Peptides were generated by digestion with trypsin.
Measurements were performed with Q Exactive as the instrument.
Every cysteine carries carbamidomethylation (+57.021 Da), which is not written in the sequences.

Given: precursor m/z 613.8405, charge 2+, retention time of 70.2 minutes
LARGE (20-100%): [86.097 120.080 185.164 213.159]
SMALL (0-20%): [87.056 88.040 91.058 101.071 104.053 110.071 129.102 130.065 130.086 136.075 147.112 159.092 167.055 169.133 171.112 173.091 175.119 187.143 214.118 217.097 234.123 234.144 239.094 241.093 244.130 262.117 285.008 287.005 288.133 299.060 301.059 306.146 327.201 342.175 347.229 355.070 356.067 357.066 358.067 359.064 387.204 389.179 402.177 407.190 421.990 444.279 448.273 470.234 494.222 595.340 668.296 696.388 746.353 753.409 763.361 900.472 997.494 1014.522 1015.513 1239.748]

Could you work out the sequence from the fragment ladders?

Precursor record: m/z 613.8405 | charge 2+ | neutral mass 1225.666 Da.

Take water plus a proton (19.018) as the start and read the y series from the C-terminus:
y1 147.112: +128.094 = K
y2 234.144: +87.032 = S
y3 347.229: +113.085 = L/I
y4 448.273: +101.044 = T
y5 595.340: +147.067 = F
y6 696.388: +101.048 = T
y7 753.409: +57.021 = G
y8 900.472: +147.063 = F
y9 1014.522: +114.050 = N
What is left from the last y ion to MH+: 212.15 = maybe L/I + V; order not shown

Series: b; read from: N-terminus; start: a proton (1.007):
b2 213.159: +212.152 = maybe L/I + V; order not shown
b3 327.201: +114.042 = N

From these steps alone: [gap 212.152]NFGTFTLSK. I and L are not distinguished.

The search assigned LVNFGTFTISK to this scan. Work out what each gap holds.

212.152 Da is LV, whose residues add up to 212.152.
The peptide's calculated mass is 1225.671 Da.

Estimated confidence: 0.99
Ions assigned: 86.10 imm(L/I), 87.06 imm(N), 120.08 imm(F), 129.10 y1-18, 130.09 y1-17, 147.11 y1, 185.16 a2, 213.16 b2, 214.12 VN internal, 234.12 NF-28 internal, 234.14 y2, 262.12 NF internal, 327.20 b3, 347.23 y3, 407.19 GTFT internal, 448.27 y4, 595.34 y5, 696.39 y6, 753.41 y7, 900.47 y8, 997.49 y9-17, 1014.52 y9